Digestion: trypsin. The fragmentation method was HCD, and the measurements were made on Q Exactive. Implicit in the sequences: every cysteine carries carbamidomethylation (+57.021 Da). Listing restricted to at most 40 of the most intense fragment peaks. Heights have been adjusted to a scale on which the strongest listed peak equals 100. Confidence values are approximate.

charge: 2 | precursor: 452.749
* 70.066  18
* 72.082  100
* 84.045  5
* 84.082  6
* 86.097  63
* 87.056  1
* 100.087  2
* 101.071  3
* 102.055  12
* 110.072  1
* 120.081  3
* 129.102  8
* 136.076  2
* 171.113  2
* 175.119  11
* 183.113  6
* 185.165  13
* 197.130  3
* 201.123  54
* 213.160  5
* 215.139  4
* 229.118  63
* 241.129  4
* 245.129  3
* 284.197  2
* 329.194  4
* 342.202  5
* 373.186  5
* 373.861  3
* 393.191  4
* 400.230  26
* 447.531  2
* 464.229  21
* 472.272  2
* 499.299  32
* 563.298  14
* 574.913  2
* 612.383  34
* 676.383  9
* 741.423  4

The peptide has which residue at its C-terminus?
Arginine, i.e. R.

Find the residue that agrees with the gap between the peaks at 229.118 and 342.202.
gap=113.084; residue=leucine or isoleucine (L/I); residue mass=113.084

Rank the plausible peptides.
VEIVAAM[+15.9949]R
Chance of being right: 99%

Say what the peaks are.
immonium V 72.082
b2 229.118
immonium L/I 86.097
a2 201.123
y6-CH4SO 612.383
y5-CH4SO 499.299
y4-CH4SO 400.230
y4 464.229
y5 563.298
IV-CO internal 185.165
immonium E 102.055
y1 175.119
y6 676.383
b3 342.202
immonium E-H2O 84.045
IV internal 213.160
y3 393.191
y3-CH4SO 329.194
y7-CH4SO 741.423
VA internal 171.113
IVA internal 284.197